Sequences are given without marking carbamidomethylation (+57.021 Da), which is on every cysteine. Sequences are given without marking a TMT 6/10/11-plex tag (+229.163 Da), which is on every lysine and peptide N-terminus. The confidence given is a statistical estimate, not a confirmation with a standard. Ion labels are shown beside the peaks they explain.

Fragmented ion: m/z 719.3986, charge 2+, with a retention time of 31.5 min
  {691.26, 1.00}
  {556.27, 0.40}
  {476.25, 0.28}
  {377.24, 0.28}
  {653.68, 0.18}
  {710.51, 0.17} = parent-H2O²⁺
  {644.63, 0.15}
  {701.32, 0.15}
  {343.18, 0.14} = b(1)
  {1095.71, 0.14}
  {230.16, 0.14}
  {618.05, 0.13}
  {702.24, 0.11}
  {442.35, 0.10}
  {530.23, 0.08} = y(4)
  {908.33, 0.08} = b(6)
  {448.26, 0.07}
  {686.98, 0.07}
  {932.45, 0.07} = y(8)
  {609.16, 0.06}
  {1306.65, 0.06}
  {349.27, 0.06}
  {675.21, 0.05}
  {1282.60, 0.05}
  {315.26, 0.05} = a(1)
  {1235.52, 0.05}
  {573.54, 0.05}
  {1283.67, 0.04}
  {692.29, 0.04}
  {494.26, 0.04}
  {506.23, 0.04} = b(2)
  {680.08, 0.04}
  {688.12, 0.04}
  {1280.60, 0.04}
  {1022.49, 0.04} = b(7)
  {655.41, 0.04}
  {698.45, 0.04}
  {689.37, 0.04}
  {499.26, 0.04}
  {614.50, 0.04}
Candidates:
#1 LYSSVENIQR, likely

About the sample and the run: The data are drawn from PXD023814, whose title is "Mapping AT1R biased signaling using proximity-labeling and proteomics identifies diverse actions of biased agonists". Sample: Homo sapiens. Conditions of this sample: material: cells (streptavidin-enriched proximity-labeled proteins); genotype: doxycycline-inducible AT1R-APEX overexpression; extract: biotin-streptavidin enrichment; method: TMT multiplexed labeling, Orbitrap. Peptides were generated by digestion with trypsin. The peptide ions were fragmented by CID. Fragment tolerance: 0.5 m/z.